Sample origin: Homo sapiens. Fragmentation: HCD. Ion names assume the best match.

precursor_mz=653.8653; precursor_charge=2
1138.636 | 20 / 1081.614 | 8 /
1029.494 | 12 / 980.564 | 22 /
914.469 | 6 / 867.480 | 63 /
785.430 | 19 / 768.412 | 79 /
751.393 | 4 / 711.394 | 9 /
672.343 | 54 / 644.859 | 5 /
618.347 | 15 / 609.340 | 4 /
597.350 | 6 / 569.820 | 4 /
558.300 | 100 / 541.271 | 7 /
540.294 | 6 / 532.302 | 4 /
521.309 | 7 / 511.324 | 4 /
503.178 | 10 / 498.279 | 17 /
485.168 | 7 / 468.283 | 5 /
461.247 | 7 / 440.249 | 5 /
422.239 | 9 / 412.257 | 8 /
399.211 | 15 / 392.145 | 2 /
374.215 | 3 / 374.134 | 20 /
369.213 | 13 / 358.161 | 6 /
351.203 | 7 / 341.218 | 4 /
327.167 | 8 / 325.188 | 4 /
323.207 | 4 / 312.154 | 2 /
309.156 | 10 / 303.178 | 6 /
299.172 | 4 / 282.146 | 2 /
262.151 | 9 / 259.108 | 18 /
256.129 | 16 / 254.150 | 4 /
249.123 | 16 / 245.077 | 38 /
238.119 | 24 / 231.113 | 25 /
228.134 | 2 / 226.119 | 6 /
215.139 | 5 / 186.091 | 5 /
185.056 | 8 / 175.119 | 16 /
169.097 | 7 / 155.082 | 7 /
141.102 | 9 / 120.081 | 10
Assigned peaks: 175.119 y1 +R | 262.151 y2 +S | 399.211 y3 +H | 498.279 y4 +V | 597.350 y5 +V | 711.394 y6 +N | 768.412 y7 +G | 867.480 y8 +V | 980.564 y9 +L | 1081.614 y10 +T | 1138.636 y11 +G | 569.820 y11++ | 618.347 y12++ +P | 169.097 b2 +AP | 226.119 b3 +G | 327.167 b4 +T | 440.249 b5 +L | 751.393 y7-NH3 | 532.302 y10-H2O++ | 609.340 y12-H2O++ | 309.156 b4-H2O | 422.239 b5-H2O | 521.309 b6-H2O | 558.300 b12-NH3++ | 141.102 a2 | 299.172 a4 | 412.257 a5 | 644.859 p-H2O++ | 155.082 internal PG | 215.139 internal TL | 238.119 internal PGT-H2O | 256.129 internal PGT | 369.213 internal PGTL | 468.283 internal PGTLV
Suggested sequence: APGTLVGNVVHSR (confidence 99%)
Modifications: none
Calculated monoisotopic mass: 1305.7153 Da
Precursor error: +0.5 ppm
Backbone bonds with an ion: 12 of 12
Species: Homo sapiens
Precursor neutral mass: 1305.716 Da